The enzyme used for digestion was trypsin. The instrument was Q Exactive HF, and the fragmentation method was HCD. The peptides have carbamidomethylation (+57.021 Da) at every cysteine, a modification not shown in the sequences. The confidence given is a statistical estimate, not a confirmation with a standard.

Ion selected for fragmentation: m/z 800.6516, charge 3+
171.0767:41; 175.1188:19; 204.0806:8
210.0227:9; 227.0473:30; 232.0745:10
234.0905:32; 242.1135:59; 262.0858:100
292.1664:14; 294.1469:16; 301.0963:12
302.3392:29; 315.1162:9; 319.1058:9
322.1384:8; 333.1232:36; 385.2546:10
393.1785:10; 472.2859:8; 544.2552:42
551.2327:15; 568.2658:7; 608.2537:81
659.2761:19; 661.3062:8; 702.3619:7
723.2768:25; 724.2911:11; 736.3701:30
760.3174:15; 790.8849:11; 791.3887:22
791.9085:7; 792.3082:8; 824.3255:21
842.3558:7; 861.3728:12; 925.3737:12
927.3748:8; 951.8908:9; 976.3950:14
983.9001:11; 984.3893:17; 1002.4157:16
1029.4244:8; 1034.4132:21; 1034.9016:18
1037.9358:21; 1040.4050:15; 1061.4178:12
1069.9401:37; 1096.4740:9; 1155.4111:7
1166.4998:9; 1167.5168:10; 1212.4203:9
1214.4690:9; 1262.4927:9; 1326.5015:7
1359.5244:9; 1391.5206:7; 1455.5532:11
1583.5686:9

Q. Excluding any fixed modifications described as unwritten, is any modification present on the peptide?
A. Yes, this peptide has oxidation on M20.

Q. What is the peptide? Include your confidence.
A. TCATGYYKENGDDTTDGPCM(ox)K (confidence 0.99)

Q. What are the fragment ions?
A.
204.0806	int CA-CO
232.0745	int CA
234.0905	a2
262.0858	b2
292.1664	int YK
294.1469	y2
315.1162	b3-H2O
322.1384	int TGY
333.1232	b3
393.1785	int ATGY
544.2552	y5-CH4SO
551.2327	y4
608.2537	y5
723.2768	y6
760.3174	y14-CH4SO²⁺
792.3082	y14²⁺
824.3255	y7
861.3728	y8-CH4SO
925.3737	y8
951.8908	y17-CH4SO²⁺
983.9001	y17²⁺
1002.4157	y18-CH4SO²⁺
1034.4132	y18²⁺
1037.9358	y19-CH4SO²⁺
1040.4050	y9
1061.4178	y19-NH3²⁺
1069.9401	y19²⁺
1155.4111	y10
1262.4927	y12-CH4SO
1326.5015	y12
1455.5532	y13